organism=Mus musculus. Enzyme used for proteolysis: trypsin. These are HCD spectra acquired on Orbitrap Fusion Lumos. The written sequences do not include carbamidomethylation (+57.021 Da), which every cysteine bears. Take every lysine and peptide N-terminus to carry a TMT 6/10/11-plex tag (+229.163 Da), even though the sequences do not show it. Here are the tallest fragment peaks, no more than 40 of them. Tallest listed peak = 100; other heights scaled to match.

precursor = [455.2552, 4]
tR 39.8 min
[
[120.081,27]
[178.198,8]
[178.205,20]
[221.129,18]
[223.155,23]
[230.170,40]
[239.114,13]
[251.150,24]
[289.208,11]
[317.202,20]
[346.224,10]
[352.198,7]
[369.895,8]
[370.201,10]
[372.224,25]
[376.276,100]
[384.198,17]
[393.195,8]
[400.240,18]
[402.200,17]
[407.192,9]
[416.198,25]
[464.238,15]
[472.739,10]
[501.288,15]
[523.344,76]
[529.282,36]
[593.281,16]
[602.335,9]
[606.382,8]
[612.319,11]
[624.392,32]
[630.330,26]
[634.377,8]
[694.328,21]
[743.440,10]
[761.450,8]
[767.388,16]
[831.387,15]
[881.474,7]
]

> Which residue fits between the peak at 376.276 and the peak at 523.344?
The two peaks differ by 147.068; this matches phenylalanine (F), residue mass 147.068.

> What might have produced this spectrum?
SM[Oxidation]ETHIIHTFK, 99%

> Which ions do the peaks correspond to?
- 120.08: immonium F
- 223.16: int. HI-CO
- 230.17: cleaved tag
- 239.11: int. TH
- 251.15: int. HI
- 289.21: a1
- 317.20: b1
- 352.20: int. THI
- 372.22: y4-H2O++
- 376.28: y1
- 400.24: b2-CH4SO
- 407.19: b5-H2O++
- 416.20: b5++
- 464.24: b2
- 472.74: b6++
- 523.34: y2
- 529.28: b7++
- 593.28: b3
- 606.38: y3-H2O
- 624.39: y3
- 630.33: b4-CH4SO
- 694.33: b4
- 743.44: y4-H2O
- 761.45: y4
- 767.39: b5-CH4SO
- 831.39: b5

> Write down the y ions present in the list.
y1, y2, y3 and y4.